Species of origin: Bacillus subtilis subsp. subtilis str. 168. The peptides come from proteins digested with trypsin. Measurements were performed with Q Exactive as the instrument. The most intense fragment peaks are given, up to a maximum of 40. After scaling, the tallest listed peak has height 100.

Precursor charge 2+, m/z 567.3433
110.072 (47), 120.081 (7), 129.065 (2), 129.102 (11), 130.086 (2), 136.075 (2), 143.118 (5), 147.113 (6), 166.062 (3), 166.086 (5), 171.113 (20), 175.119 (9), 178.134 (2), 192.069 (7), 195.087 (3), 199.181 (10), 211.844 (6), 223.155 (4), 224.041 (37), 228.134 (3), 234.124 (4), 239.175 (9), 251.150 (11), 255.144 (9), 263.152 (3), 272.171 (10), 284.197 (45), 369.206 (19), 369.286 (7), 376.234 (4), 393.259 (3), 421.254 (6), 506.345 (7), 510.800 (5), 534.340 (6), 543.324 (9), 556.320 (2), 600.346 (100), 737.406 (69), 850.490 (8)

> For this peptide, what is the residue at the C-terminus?
Arginine, written R.

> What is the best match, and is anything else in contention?
IGLLHGGLTPR (confidence 0.99)

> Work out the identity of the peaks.
600.35 is y6; 737.41 is y7; 110.07 is H immonium; 284.20 is b3; 171.11 is b2; 369.21 is y7++; 251.15 is int LH; 272.17 is y2; 543.32 is y5; 255.14 is y2-NH3; 175.12 is y1; 850.49 is y8; 506.35 is a5; 534.34 is b5; 421.25 is int GLLH; 143.12 is a2; 510.80 is y10++; 223.16 is int LH-CO; 195.09 is int HG; 228.13 is int GGL

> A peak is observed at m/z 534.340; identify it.
The peak at m/z 534.340 is the ion b5, which here means the first 5 residues (IGLLH), charge 1+.

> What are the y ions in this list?
y1, y2, y5, y6, y7, y8 and y10.

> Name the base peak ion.
Ion y6 is the peak at m/z 600.346: the last 6 residues (GGLTPR), charge 1+.

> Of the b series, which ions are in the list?
b2, b3 and b5.